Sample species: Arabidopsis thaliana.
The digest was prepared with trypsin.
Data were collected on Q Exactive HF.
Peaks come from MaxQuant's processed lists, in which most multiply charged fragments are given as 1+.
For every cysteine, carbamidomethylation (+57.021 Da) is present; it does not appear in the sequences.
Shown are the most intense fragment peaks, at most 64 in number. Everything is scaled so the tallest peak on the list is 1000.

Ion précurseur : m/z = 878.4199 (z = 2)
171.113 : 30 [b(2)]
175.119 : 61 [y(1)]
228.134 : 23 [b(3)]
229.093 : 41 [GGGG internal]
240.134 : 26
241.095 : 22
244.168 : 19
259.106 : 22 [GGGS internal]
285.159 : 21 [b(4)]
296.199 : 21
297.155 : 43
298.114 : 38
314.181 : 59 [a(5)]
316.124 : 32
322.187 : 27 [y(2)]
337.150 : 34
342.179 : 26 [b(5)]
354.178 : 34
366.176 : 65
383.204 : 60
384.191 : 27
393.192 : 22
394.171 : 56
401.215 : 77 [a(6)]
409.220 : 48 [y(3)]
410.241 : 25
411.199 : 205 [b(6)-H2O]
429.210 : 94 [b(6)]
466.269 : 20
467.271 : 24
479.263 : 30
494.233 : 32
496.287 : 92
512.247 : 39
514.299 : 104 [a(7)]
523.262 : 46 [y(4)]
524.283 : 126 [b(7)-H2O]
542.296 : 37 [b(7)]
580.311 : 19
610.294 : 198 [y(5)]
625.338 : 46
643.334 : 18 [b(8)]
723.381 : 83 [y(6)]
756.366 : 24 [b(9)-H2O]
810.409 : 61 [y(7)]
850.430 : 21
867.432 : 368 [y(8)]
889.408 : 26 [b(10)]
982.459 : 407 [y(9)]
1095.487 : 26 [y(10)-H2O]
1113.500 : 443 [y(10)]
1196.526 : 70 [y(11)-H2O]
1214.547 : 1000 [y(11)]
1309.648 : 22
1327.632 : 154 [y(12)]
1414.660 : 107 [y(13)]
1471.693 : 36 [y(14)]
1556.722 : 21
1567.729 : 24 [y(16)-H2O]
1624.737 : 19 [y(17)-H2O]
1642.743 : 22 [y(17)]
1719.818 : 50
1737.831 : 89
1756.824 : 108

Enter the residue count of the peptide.
Residue count: 18.

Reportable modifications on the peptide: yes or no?
None.

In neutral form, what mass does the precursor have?
That works out to 1754.825 Da: (m/z − 1.00728) × 2.

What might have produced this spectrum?
LGGGGSITMDGSISNSFR (confident)

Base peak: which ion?
At m/z 1214.547: y(11), corresponding to the last 11 residues (TMDGSISNSFR), charge 1+.

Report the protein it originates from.
Transcriptional corepressor LEUNIG (LUG, Q9FUY2), residues 495 to 512 (other genes whose proteins hold it: 2).

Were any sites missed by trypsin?
No, none.

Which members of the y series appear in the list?
y1, y2, y3, y4, y5, y6, y7, y8, y9, y10, y11, y12, y13, y14 and y17.